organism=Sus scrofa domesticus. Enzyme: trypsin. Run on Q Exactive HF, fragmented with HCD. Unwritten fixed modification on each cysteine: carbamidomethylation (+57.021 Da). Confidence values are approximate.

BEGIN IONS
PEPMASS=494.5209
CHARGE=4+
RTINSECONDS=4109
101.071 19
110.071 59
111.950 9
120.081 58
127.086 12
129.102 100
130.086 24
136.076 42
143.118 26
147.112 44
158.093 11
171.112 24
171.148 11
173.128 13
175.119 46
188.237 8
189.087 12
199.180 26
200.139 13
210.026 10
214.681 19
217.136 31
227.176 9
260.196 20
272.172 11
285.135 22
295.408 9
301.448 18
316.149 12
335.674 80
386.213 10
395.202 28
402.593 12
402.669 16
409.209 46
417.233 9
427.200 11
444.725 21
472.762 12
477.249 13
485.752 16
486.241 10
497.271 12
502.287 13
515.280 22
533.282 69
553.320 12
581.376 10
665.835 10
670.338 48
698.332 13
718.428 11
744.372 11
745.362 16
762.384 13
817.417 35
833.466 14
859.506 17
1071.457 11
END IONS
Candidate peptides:
#1 AKLDSLQDTGIDHHALLK, highly likely, 90%
Chemical formula: C86H143N25O28; Monoisotopic mass: 1974.0534 Da; Precursor error: +0.5 ppm; Share of listed intensity explained: 28%; Neutral mass: 1974.054 Da; Stretches of unproven order: A1-K2, L3-S5, L6-T9, G10-I11, H14-L16
Peaks accounted for: 129.10 = y1-H2O, 110.07 = immonium H, 147.11 = y1, 130.09 = y1-NH3, 515.28 = b5, 260.20 = y2, 101.07 = immonium Q, 833.47 = y7, 200.14 = b2, 502.29 = y9(2+), 497.27 = b5-H2O, 718.43 = y6, 665.84 = y12-NH3(2+), 581.38 = y5, 417.23 = y7(2+)